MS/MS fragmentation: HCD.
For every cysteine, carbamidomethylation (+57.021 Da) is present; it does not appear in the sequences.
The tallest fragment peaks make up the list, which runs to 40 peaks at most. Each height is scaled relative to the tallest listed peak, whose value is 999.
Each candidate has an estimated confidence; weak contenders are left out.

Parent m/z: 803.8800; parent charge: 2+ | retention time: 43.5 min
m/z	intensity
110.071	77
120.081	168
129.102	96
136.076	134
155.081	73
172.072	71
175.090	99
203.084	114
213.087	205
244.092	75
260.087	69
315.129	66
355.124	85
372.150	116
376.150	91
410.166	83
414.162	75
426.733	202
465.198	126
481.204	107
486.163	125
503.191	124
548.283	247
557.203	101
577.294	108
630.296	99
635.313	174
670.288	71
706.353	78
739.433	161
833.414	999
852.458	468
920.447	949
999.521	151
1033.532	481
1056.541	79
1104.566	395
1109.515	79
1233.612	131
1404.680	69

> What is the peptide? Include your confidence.
1. MAGNEALSPTSPFRE | 99%

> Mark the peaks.
833.414  y7
920.447  y8
1033.532  y9
1104.566  y10
548.283  y4
635.313  y5
120.081  Imm-F
1233.612  y11
486.163  b5-NH3
503.191  b5
372.150  AGNE internal
203.084  b2
557.203  b6-NH3
175.090  a2
244.092  NE internal
670.288  b7-NH3
172.072  GN internal
1404.680  y13
315.129  NEA internal

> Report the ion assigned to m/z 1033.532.
For m/z 1033.532, the assignment is y9: the last 9 residues (LSPTSPFRE), charge 1+.

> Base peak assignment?
m/z 833.414 is identified as y7, representing the last 7 residues (PTSPFRE), charge 1+.

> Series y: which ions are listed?
y4, y5, y7, y8, y9, y10, y11 and y13.

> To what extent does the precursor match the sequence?
Theoretical m/z 803.8801; mass error -0.2 ppm.